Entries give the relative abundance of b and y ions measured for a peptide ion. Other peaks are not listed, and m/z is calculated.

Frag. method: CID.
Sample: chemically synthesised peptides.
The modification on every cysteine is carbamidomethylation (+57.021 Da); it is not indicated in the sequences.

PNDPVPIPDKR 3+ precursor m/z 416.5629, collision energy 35
mz:152.111 int:5 ion:y2++
mz:175.119 int:6 ion:y1
mz:212.103 int:6 ion:b2
mz:258.150 int:33 ion:y4++
mz:303.214 int:26 ion:y2
mz:327.130 int:24 ion:b3
mz:363.219 int:51 ion:y6++
mz:424.183 int:14 ion:b4
mz:461.279 int:29 ion:y8++
mz:515.294 int:100 ion:y4
mz:518.793 int:17 ion:y9++
mz:523.251 int:85 ion:b5
mz:537.285 int:2 ion:b10++
mz:575.814 int:13 ion:y10++
mz:620.304 int:12 ion:b6
mz:628.378 int:3 ion:y5
mz:725.430 int:23 ion:y6
mz:733.388 int:7 ion:b7
mz:945.468 int:4 ion:b9

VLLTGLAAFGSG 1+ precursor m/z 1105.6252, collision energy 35
mz:438.198 int:3 ion:y5
mz:597.397 int:5 ion:b6
mz:622.320 int:5 ion:y7
mz:668.434 int:15 ion:b7
mz:679.341 int:5 ion:y8
mz:739.471 int:32 ion:b8
mz:780.389 int:15 ion:y9
mz:886.540 int:100 ion:b9
mz:893.473 int:17 ion:y10
mz:943.561 int:42 ion:b10
mz:1006.557 int:3 ion:y11
mz:1030.593 int:73 ion:b11

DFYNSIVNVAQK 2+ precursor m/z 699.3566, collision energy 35
mz:263.103 int:9 ion:b2
mz:275.171 int:8 ion:y2
mz:346.208 int:38 ion:y3
mz:386.240 int:2 ion:y7++
mz:426.166 int:11 ion:b3
mz:445.277 int:17 ion:y4
mz:486.777 int:5 ion:y9++
mz:540.209 int:12 ion:b4
mz:559.320 int:83 ion:y5
mz:568.309 int:34 ion:y10++
mz:627.241 int:32 ion:b5
mz:641.843 int:12 ion:y11++
mz:658.388 int:100 ion:y6
mz:740.325 int:40 ion:b6
mz:771.472 int:29 ion:y7
mz:839.393 int:35 ion:b7
mz:858.504 int:32 ion:y8
mz:953.436 int:12 ion:b8
mz:972.547 int:26 ion:y9
mz:1052.505 int:38 ion:b9
mz:1123.542 int:15 ion:b10
mz:1135.611 int:12 ion:y10
mz:1251.600 int:18 ion:b11

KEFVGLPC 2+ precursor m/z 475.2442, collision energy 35
mz:179.048 int:6 ion:y1
mz:276.101 int:96 ion:y2
mz:389.185 int:2 ion:y3
mz:405.213 int:3 ion:b3
mz:446.207 int:9 ion:y4
mz:504.282 int:14 ion:b4
mz:545.275 int:4 ion:y5
mz:561.303 int:2 ion:b5
mz:674.387 int:100 ion:b6
mz:692.344 int:1 ion:y6
mz:771.440 int:3 ion:b7

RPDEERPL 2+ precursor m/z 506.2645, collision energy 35
mz:229.155 int:10 ion:y2
mz:254.161 int:30 ion:b2
mz:369.188 int:35 ion:b3
mz:379.688 int:1 ion:y6++
mz:385.256 int:10 ion:y3
mz:392.191 int:43 ion:b6++
mz:428.214 int:12 ion:y7++
mz:440.717 int:10 ion:b7++
mz:498.231 int:100 ion:b4
mz:514.298 int:23 ion:y4
mz:627.273 int:13 ion:b5
mz:643.341 int:43 ion:y5
mz:758.368 int:26 ion:y6
mz:783.374 int:3 ion:b6
mz:855.421 int:12 ion:y7

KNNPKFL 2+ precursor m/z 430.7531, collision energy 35
mz:132.102 int:3 ion:y1
mz:227.624 int:4 ion:b4++
mz:243.145 int:5 ion:b2
mz:279.170 int:78 ion:y2
mz:291.672 int:2 ion:b5++
mz:357.188 int:26 ion:b3
mz:365.206 int:70 ion:b6++
mz:366.706 int:3 ion:y6++
mz:407.265 int:5 ion:y3
mz:454.241 int:5 ion:b4
mz:504.318 int:28 ion:y4
mz:582.336 int:100 ion:b5
mz:618.361 int:12 ion:y5
mz:729.404 int:8 ion:b6
mz:732.404 int:56 ion:y6

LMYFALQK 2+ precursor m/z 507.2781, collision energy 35
mz:245.132 int:21 ion:b2
mz:385.216 int:5 ion:y6++
mz:388.255 int:2 ion:y3
mz:408.195 int:5 ion:b3
mz:450.736 int:2 ion:y7++
mz:459.293 int:5 ion:y4
mz:555.264 int:2 ion:b4
mz:606.361 int:15 ion:y5
mz:626.301 int:2 ion:b5
mz:739.385 int:2 ion:b6
mz:769.424 int:100 ion:y6
mz:867.443 int:4 ion:b7
mz:900.465 int:4 ion:y7

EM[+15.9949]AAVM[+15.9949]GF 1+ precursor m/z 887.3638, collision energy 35
mz:277.085 int:4 ion:b2
mz:370.143 int:74 ion:y3
mz:419.159 int:11 ion:b4
mz:469.212 int:53 ion:y4
mz:518.228 int:75 ion:b5
mz:540.249 int:19 ion:y5
mz:611.286 int:61 ion:y6
mz:665.263 int:100 ion:b6
mz:722.285 int:63 ion:b7
mz:758.321 int:4 ion:y7